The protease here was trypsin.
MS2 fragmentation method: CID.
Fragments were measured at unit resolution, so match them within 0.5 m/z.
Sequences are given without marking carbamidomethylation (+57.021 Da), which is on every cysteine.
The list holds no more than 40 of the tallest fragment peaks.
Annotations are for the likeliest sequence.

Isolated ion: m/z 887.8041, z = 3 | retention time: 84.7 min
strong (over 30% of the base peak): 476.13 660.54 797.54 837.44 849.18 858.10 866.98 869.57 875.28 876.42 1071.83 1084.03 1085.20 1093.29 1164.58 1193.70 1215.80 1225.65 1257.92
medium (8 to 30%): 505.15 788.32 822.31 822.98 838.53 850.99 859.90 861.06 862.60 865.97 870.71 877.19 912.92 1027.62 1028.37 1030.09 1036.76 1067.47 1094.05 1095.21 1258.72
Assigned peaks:
- y4, 476.13
- b14-H2O++, 788.32
- b14++, 797.54
- y7, 837.44
- y7 M+1, 838.53
- b16++, 912.92
- b18-H2O++, 1027.62
- b18++, 1036.76
- y9, 1067.47
- b19++, 1093.29
- b22++, 1257.92
Assignment: LRNPPVNSLSLECLTEFTISLEK isolated at M+1
Probability: 0.45
Also possible: anything else (0.55)
Neutral mass: 2660.390 Da (M+1 peak)